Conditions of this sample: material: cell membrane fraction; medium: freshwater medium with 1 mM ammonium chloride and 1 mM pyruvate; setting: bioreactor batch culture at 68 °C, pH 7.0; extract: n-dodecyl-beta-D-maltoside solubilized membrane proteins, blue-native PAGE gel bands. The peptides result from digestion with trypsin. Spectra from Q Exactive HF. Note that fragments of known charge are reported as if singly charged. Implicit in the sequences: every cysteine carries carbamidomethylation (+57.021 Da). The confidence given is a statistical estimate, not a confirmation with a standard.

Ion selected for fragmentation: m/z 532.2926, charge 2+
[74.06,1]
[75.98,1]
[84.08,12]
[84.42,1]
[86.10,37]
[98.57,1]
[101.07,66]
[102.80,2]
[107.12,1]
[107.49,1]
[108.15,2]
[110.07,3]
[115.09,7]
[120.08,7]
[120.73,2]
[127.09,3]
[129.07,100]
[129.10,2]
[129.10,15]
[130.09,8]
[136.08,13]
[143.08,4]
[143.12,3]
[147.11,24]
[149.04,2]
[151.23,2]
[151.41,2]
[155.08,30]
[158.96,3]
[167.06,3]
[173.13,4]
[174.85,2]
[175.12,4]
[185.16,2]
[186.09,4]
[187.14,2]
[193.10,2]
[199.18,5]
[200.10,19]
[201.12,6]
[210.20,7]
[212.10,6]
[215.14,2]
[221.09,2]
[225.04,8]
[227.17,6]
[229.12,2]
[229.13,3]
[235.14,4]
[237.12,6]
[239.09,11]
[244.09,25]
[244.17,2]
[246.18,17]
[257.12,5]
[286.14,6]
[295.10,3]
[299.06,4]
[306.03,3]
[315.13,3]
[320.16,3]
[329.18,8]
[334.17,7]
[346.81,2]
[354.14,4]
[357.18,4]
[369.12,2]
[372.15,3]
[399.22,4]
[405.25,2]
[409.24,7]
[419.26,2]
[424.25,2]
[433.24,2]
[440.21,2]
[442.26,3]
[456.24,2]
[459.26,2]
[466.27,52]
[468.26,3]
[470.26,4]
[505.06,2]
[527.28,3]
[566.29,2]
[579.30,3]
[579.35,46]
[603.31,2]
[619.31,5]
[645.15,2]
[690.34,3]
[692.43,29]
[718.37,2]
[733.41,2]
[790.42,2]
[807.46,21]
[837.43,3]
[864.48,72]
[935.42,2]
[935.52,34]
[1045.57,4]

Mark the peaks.
147.11  y1
246.18  y2
409.24  y3
466.27  y4
579.35  y5
692.43  y6
807.46  y7
864.48  y8
935.52  y9
468.26  y9(2+)
129.07  b2
200.10  b3
257.12  b4
372.15  b5
129.10  y1-H2O
130.09  y1-NH3
459.26  y9-H2O(2+)
354.14  b5-H2O
101.07  a2
229.13  a4
115.09  internal-AA-CO
143.08  internal-AA
193.10  internal-GY-CO
199.18  internal-LL-CO
201.12  internal-DL-CO
221.09  internal-GY
227.17  internal-LL
229.12  internal-DL
244.09  internal-AGD
286.14  internal-GDL
315.13  internal-AAGD
320.16  internal-GYV
334.17  internal-LGY
357.18  internal-AGDL
399.22  internal-GDLL
433.24  internal-LGYV
84.08  K-NH3 immonium
86.10  L/I immonium
136.08  Y immonium

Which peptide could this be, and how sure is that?
GAAGDLLGYVK (0.99)

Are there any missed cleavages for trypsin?
None.